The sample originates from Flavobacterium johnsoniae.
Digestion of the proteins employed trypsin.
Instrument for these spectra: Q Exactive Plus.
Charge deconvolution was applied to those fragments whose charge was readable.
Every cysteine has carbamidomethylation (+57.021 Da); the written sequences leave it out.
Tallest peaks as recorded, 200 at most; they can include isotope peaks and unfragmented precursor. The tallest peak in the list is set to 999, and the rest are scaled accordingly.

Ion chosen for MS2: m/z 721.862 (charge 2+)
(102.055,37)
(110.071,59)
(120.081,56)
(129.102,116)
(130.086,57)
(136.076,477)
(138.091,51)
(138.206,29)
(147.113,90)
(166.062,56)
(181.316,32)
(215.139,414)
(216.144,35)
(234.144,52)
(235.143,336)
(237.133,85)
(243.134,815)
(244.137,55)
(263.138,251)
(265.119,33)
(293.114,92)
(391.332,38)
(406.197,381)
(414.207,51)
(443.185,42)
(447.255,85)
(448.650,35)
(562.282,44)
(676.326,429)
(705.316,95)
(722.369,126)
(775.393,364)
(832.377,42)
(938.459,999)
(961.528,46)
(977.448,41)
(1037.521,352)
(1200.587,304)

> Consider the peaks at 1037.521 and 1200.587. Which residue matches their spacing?
It works out to 163.066, which fits tyrosine (Y) (residue mass 163.063).

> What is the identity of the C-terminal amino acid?
K = lysine.

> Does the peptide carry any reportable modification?
None.

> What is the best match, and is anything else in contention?
LEYVYVNDNVSK [99%]

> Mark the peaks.
102.055: imm E; 129.102: y1-18; 130.086: y1-17; 136.076: imm Y; 147.113: y1; 215.139: a2; 216.144: a2+i; 234.144: y2; 235.143: internal-YV-28; 243.134: b2; 244.137: b2+i; 263.138: internal-YV; 265.119: internal-EY-28; 293.114: internal-EY; 406.197: b3; 443.185: internal-VNDN; 447.255: y4; 562.282: y5; 676.326: y6; 775.393: y7; 938.459: y8; 1037.521: y9; 1200.587: y10